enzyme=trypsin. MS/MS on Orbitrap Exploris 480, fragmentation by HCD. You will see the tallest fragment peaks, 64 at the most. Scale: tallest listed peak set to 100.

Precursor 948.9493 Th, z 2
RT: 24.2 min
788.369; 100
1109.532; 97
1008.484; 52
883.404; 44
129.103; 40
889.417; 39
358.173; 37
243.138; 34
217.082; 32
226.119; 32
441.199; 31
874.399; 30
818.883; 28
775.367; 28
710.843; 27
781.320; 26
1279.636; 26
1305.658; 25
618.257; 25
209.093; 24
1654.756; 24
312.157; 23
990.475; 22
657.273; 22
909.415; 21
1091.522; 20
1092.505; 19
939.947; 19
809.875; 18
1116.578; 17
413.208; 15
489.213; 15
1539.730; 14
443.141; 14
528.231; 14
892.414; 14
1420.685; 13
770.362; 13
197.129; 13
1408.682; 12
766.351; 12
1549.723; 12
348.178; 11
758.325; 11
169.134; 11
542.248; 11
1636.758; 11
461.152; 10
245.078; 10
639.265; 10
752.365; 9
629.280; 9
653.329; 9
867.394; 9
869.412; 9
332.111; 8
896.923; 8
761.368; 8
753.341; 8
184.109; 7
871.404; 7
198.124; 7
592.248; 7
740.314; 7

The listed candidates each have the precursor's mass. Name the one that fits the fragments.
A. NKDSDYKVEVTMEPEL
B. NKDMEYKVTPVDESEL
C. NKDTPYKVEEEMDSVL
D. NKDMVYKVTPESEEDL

Final answer: B, NKDMEYKVTPVDESEL. Matched b and y ions per candidate: 8 for A, 26 for B, 5 for C and 11 for D.

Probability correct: 99%
Fragment assignments:
| m/z | ion |
|---|---|
| 169.134 | internal PV-CO |
| 197.129 | internal PV |
| 217.082 | internal ES |
| 226.119 | b2-NH3 |
| 245.078 | internal DE |
| 312.157 | internal PVD |
| 332.111 | internal DES |
| 348.178 | y3 |
| 358.173 | b3 |
| 413.208 | internal TPVD |
| 441.199 | internal PVDE |
| 461.152 | internal DESE |
| 489.213 | b4 |
| 528.231 | internal PVDES |
| 592.248 | y5 |
| 618.257 | b5 |
| 653.329 | b11^2 |
| 657.273 | internal PVDESE |
| 710.843 | b12^2 |
| 761.368 | y13-H2O^2 |
| 770.362 | y13^2 |
| 775.367 | b13^2 |
| 781.320 | b6 |
| 788.369 | y7 |
| 809.875 | b14-H2O^2 |
| 818.883 | b14^2 |
| 871.404 | y8-H2O |
| 874.399 | b15-H2O^2 |
| 883.404 | b15^2 |
| 889.417 | y8 |
| 909.415 | b7 |
| 939.947 | prec-H2O^2 |
| 990.475 | b8-H2O |
| 1008.484 | b8 |
| 1091.522 | b9-H2O |
| 1092.505 | b9-NH3 |
| 1109.532 | b9 |
| 1116.578 | y10 |
| 1279.636 | y11 |
| 1305.658 | b11 |
| 1408.682 | y12 |
| 1420.685 | b12 |
| 1539.730 | y13 |
| 1549.723 | b13 |
| 1636.758 | b14 |
| 1654.756 | y14 |